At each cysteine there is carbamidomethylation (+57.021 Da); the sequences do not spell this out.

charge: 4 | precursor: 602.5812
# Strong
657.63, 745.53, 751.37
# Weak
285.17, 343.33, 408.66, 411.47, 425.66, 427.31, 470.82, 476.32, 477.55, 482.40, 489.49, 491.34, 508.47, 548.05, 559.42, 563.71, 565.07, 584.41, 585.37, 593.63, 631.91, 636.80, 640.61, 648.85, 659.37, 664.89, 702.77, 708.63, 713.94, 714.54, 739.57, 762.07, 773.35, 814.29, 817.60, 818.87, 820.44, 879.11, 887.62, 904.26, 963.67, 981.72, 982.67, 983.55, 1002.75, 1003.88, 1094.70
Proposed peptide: GVQMVHESLINALKDNGLEVIK (near certain)
Mass error: +0.7 ppm | Matched intensity: 48% | Protein: Protein GrpE (grpE, A6QHC4) | Protein positions: 136-157 | Taxon: Staphylococcus aureus | Measured neutral mass: 2406.296 Da | Order not fixed by the main ion series: G1-V2, V5-L9, N11-A12, L13-K22
Ion assignments: 565.07 is y10++ | 657.63 is y12++ | 713.94 is y13++ | 664.89 is y18+++ | 708.63 is y19+++ | 751.37 is y20+++ | 548.05 is b10++

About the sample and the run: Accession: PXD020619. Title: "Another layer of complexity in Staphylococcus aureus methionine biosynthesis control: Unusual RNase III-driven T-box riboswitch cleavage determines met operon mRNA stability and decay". The sample comes from Staphylococcus aureus subsp. aureus str. Newman. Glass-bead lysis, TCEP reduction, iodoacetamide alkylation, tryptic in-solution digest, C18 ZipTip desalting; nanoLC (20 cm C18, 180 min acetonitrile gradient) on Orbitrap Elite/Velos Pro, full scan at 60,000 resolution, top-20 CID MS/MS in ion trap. Sample conditions: strain: Newman; material: cells; medium: chemically defined medium without methionine; treatment: methionine addition after methionine deprivation; dose: 10 mM methionine. Protease: trypsin. Fragment tolerance: 0.5 m/z.